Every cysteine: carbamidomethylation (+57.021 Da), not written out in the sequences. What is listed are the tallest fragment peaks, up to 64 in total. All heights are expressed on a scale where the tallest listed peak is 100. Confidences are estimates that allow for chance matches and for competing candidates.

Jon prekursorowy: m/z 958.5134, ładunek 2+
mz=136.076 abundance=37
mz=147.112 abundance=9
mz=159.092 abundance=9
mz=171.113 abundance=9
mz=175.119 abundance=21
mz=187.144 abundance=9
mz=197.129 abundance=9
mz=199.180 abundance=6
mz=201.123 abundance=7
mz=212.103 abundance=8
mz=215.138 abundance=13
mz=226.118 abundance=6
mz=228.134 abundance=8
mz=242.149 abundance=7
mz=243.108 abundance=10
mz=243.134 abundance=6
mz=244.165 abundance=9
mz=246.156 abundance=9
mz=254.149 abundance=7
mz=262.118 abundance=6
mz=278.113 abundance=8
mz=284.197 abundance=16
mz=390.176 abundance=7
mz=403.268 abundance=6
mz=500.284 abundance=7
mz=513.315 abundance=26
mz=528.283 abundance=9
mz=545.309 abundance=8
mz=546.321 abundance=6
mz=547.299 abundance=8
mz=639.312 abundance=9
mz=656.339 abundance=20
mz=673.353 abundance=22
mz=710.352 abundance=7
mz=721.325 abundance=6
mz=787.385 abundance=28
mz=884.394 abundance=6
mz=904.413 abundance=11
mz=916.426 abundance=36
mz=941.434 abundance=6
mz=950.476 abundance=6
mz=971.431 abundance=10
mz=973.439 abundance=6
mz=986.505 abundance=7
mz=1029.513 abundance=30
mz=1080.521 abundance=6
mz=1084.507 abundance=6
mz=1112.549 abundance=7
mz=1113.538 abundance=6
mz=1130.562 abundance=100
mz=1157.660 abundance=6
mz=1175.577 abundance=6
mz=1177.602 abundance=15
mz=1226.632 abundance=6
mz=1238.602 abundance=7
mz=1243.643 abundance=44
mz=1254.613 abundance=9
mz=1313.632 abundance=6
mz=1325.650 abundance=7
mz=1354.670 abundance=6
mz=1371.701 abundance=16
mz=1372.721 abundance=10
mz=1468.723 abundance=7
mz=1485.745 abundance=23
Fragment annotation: 175.12: y1; 246.16: y2; 513.32: y5; 787.39: y7; 916.43: y8; 1029.51: y9; 1130.56: y10; 1371.70: y12; 1485.75: y13; 171.11: b2; 284.20: b3; 545.31: b5; 1112.55: y10-H2O; 1113.54: y10-NH3; 1354.67: y12-NH3; 1468.72: y13-NH3; 528.28: b5-NH3; 656.34: b6-NH3; 1226.63: b11-NH3; 187.14: int IT-CO; 197.13: int IT-H2O; 215.14: int IT; 242.15: int QI; 243.11: int NQ; 243.13: int LE; 262.12: int FN; 390.18: int FNQ
Ranking:
1) IGLFNQITLENCPGLAR (prob. 90%)
Formula: C84H138N24O25S; Mass error: +7.1 ppm; Explained intensity: 56%; Cleavages seen: 11 of 16; Protein's organism: Nasonia vitripennis; Precursor neutral mass: 1915.012 Da; Residues whose order the peaks leave open: I1-G2, Q6-I7, N11-C12, P13-L15

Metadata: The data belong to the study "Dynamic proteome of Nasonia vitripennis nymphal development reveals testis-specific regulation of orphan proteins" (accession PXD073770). Sample: Nasonia vitripennis. Proteolytic enzyme: trypsin. Which instrument? Q Exactive HF.